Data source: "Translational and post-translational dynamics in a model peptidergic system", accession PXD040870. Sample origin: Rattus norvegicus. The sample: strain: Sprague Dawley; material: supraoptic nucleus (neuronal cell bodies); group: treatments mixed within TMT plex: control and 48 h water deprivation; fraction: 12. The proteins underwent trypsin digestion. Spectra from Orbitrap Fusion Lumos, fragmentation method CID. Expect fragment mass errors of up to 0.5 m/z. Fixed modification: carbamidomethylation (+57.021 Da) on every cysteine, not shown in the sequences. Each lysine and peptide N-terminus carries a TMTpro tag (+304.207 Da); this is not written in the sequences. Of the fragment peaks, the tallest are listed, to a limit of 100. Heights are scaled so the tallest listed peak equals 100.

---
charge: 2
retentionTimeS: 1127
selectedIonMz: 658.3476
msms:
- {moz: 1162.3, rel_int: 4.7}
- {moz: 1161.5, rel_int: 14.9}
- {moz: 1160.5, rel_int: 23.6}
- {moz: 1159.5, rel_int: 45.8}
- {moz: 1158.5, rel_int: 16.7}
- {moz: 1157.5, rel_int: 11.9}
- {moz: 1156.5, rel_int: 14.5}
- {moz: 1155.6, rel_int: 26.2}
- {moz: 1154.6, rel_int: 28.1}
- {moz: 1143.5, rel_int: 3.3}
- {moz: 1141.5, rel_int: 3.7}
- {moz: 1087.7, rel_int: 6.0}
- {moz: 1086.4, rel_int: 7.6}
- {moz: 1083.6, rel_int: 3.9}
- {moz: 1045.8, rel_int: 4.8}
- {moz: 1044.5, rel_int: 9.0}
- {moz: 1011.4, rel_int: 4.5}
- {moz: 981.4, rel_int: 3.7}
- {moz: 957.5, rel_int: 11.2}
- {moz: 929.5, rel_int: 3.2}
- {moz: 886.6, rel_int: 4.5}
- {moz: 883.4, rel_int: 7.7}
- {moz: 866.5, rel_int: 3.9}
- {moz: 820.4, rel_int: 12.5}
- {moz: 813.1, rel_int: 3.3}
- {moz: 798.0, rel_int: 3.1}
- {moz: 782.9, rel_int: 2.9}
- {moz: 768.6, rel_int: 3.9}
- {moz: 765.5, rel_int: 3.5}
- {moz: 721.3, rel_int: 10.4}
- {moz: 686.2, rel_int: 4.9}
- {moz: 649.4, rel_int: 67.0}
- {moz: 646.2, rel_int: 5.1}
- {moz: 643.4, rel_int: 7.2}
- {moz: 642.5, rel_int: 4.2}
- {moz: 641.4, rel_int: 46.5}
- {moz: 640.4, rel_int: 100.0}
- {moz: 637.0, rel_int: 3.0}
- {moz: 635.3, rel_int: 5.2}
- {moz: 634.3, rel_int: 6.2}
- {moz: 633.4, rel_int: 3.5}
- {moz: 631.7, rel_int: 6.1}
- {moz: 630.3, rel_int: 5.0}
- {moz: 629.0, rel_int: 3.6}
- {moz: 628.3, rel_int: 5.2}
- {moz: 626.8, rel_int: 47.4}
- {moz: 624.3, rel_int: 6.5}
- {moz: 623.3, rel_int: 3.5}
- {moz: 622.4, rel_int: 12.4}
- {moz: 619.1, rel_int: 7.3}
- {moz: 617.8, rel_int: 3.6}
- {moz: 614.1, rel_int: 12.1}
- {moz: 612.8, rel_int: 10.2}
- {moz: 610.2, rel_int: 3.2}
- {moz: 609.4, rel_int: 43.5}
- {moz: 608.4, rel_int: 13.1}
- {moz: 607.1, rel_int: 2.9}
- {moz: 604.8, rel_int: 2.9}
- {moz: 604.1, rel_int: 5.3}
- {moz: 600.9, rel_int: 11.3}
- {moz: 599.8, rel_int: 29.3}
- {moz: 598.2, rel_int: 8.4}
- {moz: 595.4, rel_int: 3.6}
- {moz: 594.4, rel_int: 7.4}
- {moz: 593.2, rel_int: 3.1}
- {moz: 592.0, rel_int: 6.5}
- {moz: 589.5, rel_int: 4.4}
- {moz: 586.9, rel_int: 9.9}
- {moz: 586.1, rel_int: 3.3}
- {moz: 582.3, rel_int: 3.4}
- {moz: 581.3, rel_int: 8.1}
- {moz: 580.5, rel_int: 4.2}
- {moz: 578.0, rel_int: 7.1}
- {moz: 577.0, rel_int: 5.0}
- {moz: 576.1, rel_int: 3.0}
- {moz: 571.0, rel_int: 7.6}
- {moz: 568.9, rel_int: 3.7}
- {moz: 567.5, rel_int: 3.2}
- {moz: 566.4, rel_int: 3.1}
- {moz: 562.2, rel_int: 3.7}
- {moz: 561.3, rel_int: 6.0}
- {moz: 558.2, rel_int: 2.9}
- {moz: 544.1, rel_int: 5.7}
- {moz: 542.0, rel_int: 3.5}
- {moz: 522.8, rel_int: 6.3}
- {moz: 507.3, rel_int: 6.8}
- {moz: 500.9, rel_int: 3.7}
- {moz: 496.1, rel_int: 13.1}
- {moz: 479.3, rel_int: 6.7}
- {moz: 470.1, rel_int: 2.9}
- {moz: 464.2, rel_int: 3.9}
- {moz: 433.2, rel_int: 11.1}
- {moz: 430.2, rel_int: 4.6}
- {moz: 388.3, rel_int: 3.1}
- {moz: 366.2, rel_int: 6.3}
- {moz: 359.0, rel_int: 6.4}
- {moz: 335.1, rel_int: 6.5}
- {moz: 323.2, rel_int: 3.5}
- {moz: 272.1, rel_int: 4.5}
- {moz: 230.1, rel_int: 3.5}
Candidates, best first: {"GAQCVHSPR": 0.99}
Modifications: only the fixed ones
Formula: C48[13C]7H91N17[15N]2O16S
Calculated monoisotopic mass: 1314.6787 Da
Explained intensity: 16%
Order not shown by the fragments: G1-A2
Labelled peaks: 649.4 is precursor-H2O++; 496.1 is y4; 820.4 is b5; 957.5 is b6; 433.2 is b2; 721.3 is b4; 1044.5 is b7; 883.4 is y7; 561.3 is b3; 272.1 is y2; 1141.5 is b8; 929.5 is a6